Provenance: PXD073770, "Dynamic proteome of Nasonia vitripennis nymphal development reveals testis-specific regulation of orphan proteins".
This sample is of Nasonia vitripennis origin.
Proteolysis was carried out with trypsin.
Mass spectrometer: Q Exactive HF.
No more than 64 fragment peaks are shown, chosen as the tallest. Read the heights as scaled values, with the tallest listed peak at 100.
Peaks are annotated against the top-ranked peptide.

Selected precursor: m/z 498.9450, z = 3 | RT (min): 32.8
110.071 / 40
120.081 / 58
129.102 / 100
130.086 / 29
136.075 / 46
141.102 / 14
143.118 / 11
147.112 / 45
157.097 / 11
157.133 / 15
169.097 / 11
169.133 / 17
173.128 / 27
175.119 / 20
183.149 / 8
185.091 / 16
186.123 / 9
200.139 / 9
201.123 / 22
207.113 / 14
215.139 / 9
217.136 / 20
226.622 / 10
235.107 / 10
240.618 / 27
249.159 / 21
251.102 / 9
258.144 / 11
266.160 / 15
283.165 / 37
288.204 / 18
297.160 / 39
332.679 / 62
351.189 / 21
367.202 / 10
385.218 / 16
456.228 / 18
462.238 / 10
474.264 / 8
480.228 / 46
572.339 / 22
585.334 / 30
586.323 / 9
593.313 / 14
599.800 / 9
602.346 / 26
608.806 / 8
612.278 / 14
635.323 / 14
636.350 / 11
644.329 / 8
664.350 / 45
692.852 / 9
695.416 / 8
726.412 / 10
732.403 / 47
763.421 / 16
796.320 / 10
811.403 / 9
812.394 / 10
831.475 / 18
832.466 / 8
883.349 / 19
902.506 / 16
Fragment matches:
y1-H2O 129.102
b6^2+ 332.679
Imm-F 120.081
y6 732.403
b4 480.228
b6 664.350
y1 147.112
Imm-H 110.071
b5^2+ 297.160
y5 585.334
y1-NH3 130.086
b4^2+ 240.618
int. SL-CO 173.128
int. SL 201.123
b3 351.189
y7 831.475
y8 902.506
y3 385.218
b7 763.421
y2-H2O 266.160
b5 593.313
int. FS-CO 207.113
int. FS 235.107
int. LT 215.139
Ranked matches:
1. RGHEIAVFSLTHK (prob. 0.99)
Modified residues: none
Elemental formula: C67H107N21O18
Matched intensity: 58%
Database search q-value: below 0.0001
Protein: Chitin-binding type-2 domain-containing protein (100122740, A0A7M7HDI1)
Protein positions: 252-264
Species: Nasonia vitripennis